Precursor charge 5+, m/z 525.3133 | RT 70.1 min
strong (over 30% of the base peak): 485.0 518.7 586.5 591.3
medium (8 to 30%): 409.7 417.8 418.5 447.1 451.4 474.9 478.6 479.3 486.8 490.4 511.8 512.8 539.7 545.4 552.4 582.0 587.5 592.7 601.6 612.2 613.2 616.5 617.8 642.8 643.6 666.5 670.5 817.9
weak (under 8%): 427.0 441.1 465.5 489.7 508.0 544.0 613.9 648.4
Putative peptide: [TMTpro]-K[TMTpro]YAAELHLVHWNTK[TMTpro]
Confidence: very high
Runners-up: none close
Modified residues: a TMTpro tag on the N-terminus, a TMTpro tag on K1 and a TMTpro tag on K14 | Monoisotopic mass: 2621.5264 Da | Precursor error: +1.4 ppm | Explained intensity: 40% | Bond coverage: 6 of 13 | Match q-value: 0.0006 | Observed mass: 2621.530 Da
Annotation: 427.0 [y_4++], 451.4 [y_1+], 485.0 [y_9+++], 552.4 [y_2+], 586.5 [b_5++], 591.3 [b_10+++], 601.6 [y_7++], 648.4 [y_3-H2O+], 666.5 [y_3+]

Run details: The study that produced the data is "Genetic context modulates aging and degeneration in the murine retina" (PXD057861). The sample was prepared from Mus musculus. Half retinas extracted in methanol:acetonitrile:water, protein pellets resolubilized, reduced, alkylated, trypsin digested, C18 cleaned, TMTpro 16-plex labelled with pooled carrier; nanoLC 180 min on Orbitrap Eclipse with FAIMS, SPS MS3 real-time search, positive mode. Conditions of this sample: material: retina; mixed conditions: nine mouse strains at 4, 12 and 18 months, both sexes, plus pooled carrier channel. Protease: trypsin. The instrument in this experiment was Orbitrap Eclipse; ions were fragmented by CID. Low-resolution MS/MS; allow 0.5 m/z on fragment masses.